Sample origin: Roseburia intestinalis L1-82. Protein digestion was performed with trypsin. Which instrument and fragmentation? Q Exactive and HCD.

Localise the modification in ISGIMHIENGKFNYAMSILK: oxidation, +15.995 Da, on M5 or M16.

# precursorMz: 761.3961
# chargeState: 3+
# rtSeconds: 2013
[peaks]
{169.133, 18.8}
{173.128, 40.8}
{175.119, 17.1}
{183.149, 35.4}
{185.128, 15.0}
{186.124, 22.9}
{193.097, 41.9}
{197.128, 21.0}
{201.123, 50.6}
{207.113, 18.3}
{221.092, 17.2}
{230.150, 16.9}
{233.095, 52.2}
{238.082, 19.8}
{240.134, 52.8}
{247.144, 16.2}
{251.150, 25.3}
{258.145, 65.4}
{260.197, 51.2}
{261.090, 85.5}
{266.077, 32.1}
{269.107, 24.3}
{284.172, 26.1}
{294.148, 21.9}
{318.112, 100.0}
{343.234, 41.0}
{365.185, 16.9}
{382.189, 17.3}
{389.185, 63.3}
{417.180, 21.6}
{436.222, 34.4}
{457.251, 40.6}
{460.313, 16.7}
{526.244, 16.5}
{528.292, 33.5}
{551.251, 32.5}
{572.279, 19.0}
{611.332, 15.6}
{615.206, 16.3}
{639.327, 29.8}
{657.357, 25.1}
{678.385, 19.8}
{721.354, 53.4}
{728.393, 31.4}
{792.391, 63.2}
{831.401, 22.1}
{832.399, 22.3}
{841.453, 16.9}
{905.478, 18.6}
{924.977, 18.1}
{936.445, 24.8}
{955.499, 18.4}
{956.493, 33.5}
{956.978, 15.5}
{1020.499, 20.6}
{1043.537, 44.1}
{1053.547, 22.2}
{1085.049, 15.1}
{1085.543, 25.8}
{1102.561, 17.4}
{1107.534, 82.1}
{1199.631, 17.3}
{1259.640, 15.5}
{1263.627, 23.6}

M16 accounts for b6+ at 639.327, y6+ at 678.385 and y8+ at 955.499, which M5 cannot do. The peptide is ISGIMHIENGKFNYAM[+15.9949]SILK, with the modification on M16.

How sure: secure
Assigned peaks: [(260.197, "y2+"), (460.313, "y4+"), (678.385, "y6+"), (841.453, "y7+"), (955.499, "y8+"), (1102.561, "y9+"), (1085.049, "y19++"), (201.123, "b2+"), (258.145, "b3+"), (639.327, "b6+"), (1085.543, "y9-NH3+"), (240.134, "b3-H2O+"), (173.128, "a2+"), (230.150, "a3+"), (611.332, "a6+"), (382.189, "IMH internal"), (389.185, "SGIM internal")]
Likely interfering peptide: MEGVSDIAGIDAAM[+15.9949]K, 2+, precursor 762.36. Ions: b2+ 261.090, y2+ 294.148, b3+ 318.112, y3+ 365.185, b4+ 417.180, y4+ 436.222, y5+ 551.251, y7+ 721.354, y8+ 792.391, y9+ 905.478, y10+ 1020.499, y11+ 1107.534, y13+ 1263.627